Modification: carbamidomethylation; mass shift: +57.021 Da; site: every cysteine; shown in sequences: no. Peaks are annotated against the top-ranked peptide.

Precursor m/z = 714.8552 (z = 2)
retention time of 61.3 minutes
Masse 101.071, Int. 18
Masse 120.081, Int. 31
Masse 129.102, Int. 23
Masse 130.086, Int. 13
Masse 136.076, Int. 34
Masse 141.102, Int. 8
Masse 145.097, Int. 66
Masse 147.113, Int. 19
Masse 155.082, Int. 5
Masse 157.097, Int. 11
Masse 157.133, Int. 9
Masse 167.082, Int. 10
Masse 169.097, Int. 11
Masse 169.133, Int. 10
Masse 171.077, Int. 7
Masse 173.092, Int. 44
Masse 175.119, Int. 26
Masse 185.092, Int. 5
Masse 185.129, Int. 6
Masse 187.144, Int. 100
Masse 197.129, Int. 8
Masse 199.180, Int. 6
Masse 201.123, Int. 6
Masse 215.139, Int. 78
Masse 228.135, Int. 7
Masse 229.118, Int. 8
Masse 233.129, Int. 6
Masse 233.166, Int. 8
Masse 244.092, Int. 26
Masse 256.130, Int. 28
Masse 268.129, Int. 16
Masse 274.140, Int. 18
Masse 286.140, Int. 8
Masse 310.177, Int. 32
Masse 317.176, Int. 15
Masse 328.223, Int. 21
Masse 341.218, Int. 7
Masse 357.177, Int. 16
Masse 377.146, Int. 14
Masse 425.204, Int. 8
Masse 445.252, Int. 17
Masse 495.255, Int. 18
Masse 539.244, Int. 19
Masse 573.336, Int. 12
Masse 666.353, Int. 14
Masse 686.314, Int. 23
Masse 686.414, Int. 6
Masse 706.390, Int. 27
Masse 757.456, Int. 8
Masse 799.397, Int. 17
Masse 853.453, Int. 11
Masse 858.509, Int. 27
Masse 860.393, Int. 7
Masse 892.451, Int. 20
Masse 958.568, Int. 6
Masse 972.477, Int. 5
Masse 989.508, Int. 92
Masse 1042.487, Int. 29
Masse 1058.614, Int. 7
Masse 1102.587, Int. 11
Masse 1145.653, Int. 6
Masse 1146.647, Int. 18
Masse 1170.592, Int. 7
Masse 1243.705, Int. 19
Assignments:
m/z 101.07: Imm-Q
m/z 120.08: Imm-F
m/z 129.10: y1-H2O
m/z 130.09: y1-NH3
m/z 136.08: Imm-Y
m/z 145.10: a2
m/z 147.11: y1
m/z 155.08: b2-H2O
m/z 173.09: b2
m/z 256.13: b3-H2O
m/z 274.14: b3
m/z 310.18: y2
m/z 357.18: int. IDQ
m/z 377.15: int. FND
m/z 425.20: y3
m/z 539.24: y4
m/z 686.31: y5
m/z 799.40: y6
m/z 1042.49: y8
Hits:
1. TATIDQLFNDYK 0.99
Modifications: none; Calculated monoisotopic mass: 1427.6933 Da; Precursor error: +1.8 ppm; Backbone bonds with an ion: 9 of 11; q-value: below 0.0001; Protein: NADPH-dependent glutamate synthase (sudA, A0A0B7GTF1)
Likely co-fragmented peptide: ALPSTVTAIAVLDR, charge 2, m/z 713.92; its peaks: y1 175.12, b2 185.13, y5 573.34, y7 757.46, y8 858.51, y10 1058.61, y11 1145.65

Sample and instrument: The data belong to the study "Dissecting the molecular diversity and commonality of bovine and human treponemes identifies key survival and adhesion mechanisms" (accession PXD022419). The sample: material: cell pellet. Proteolytic enzyme: trypsin. Mass spectrometer: Q Exactive.